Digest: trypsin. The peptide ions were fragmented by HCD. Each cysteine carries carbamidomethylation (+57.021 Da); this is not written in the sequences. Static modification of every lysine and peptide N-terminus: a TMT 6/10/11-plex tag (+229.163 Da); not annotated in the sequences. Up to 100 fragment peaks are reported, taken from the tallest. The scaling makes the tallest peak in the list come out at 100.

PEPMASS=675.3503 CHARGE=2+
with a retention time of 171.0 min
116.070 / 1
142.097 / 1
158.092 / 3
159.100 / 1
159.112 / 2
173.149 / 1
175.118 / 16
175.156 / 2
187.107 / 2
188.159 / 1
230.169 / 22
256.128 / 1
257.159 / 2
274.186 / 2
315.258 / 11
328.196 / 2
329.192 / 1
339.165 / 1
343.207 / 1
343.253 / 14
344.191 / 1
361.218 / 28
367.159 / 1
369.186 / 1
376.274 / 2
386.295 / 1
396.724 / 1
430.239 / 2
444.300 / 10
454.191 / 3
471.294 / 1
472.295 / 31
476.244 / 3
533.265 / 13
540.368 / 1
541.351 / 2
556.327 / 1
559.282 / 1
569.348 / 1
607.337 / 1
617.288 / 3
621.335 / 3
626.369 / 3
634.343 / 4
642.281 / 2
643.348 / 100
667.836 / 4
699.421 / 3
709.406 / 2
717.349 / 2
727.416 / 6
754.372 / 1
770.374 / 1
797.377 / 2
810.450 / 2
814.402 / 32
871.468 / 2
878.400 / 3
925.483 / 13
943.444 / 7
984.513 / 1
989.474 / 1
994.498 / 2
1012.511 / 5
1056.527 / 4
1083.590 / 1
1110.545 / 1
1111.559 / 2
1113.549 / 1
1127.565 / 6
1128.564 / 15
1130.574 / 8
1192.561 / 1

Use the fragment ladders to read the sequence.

The neutral mass of the precursor (m/z 675.3503, 2+) is 1348.686 Da.

y ions: C-terminus first, starting mass water plus a proton (19.018):
y1 175.118: +156.100 = R
y2 274.186: +99.068 = V
y3 361.218: +87.032 = S
y4 476.244: +115.026 = D
y(n) 878.400: +402.156 = an open gap
From the final y ion to the full peptide (MH+): 471.29 = a gap that may be E + L/I, after taking off the terminal +229.16 (this step gives no order)

b series | from N-terminus | start H+ (1.007):
b1 343.253: +342.246 = L/I with the terminal +229.16
b2 472.295: +129.042 = E
b3 569.348: +97.053 = P
b4 626.369: +57.021 = G
b5 727.416: +101.047 = T
b7 989.474: +262.058 = a gap that may be D + M(+15.99) (this step gives no order)
From the final b ion to the whole peptide (MH+ minus water): 342.21 = an open gap

From b 727.416, y 476.244 and the neutral mass: 147.04 = M(+15.99)

LEPGTM(ox)DSVR is the matched peptide, and its calculated mass is 1348.686 Da. The mass differences alone cannot distinguish L from I.

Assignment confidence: 99%
Peak assignments: 175.118 (y1), 274.186 (y2), 361.218 (y3), 476.244 (y4), 878.400 (y8), 343.253 (b1), 472.295 (b2), 569.348 (b3), 626.369 (b4), 727.416 (b5), 989.474 (b7), 158.092 (y1-17), 257.159 (y2-17), 343.207 (y3-18), 344.191 (y3-17), 559.282 (y5-64), 717.349 (y7-64), 814.402 (y8-64), 943.444 (y9-64), 709.406 (b5-18), 810.450 (b6-64), 925.483 (b7-64), 1012.511 (b8-64), 315.258 (a1), 444.300 (a2), 541.351 (a3), 699.421 (a5), 643.348 (prec-64(2+)), 256.128 (int. PGT), 230.169 (whole tag)